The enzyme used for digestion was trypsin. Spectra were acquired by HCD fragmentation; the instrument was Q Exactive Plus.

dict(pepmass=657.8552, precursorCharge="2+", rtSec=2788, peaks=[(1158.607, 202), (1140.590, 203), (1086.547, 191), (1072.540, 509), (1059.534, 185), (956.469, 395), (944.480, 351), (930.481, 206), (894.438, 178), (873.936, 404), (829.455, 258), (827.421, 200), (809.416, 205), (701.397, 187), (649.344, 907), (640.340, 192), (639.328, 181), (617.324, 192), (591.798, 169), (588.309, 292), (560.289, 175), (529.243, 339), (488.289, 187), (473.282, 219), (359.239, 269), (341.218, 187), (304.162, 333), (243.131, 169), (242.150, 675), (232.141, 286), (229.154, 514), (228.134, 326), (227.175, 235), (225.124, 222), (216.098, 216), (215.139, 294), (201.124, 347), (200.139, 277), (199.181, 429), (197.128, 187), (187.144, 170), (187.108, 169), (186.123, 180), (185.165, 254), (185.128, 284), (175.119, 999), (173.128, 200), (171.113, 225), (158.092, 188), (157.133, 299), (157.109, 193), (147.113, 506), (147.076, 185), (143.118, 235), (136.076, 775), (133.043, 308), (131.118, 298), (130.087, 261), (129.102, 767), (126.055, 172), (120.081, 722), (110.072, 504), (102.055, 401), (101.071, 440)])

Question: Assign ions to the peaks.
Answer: immonium E 102.06; y1-H2O 157.11; y1-NH3 158.09; y1 175.12; y3 359.24; y4 488.29; y5 617.32; precursor-NH3^2 649.34; b7-H2O 809.42; b7 827.42; b8 956.47; y9 1059.53; b10 1140.59; y10 1158.61

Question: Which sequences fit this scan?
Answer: RVAELEEELAR
ID confidence: confident, 99%

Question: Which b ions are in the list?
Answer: b7, b8 and b10.